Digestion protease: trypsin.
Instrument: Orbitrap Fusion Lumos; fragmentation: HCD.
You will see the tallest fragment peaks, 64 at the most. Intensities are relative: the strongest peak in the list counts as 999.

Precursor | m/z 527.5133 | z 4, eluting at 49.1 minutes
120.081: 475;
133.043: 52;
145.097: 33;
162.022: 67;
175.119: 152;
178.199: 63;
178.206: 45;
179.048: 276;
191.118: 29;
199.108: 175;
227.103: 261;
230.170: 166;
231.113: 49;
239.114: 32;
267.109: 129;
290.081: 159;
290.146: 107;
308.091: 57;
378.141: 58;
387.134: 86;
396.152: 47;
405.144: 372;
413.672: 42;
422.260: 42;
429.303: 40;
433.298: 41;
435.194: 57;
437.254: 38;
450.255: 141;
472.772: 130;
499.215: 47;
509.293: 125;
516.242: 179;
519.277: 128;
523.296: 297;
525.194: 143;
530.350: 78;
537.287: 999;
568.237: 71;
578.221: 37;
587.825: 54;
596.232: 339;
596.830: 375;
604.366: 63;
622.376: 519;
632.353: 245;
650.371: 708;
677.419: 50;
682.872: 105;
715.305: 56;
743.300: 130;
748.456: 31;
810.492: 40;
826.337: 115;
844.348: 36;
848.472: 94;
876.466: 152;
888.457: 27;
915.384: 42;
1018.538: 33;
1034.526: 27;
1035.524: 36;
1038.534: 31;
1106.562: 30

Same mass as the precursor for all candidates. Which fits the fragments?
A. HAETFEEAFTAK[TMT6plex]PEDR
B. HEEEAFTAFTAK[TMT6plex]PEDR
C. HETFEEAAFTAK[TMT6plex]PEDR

Option B, HEEEAFTAFTAK[TMT6plex]PEDR.

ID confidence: 99%
Peak labels: immonium F (120.08) | y_1 (175.12) | cleaved tag (230.17) | a_2 (239.11) | b_2 (267.11) | y_2 (290.15) | b_3-H2O (378.14) | b_3 (396.15) | b_7-H2O++ (413.67) | y_5++ (437.25) | y_6++ (472.77) | y_4-NH3 (499.22) | y_4 (516.24) | y_7++ (523.30) | b_4 (525.19) | TAK[TMT6plex] internal (530.35) | a_5 (568.24) | b_5-H2O (578.22) | y_8-H2O++ (587.83) | b_5 (596.23) | y_8++ (596.83) | y_9++ (632.35) | FTAK[TMT6plex] internal (677.42) | y_10++ (682.87) | a_6 (715.31) | b_6 (743.30) | b_7-H2O (826.34) | b_7 (844.35) | b_8 (915.38)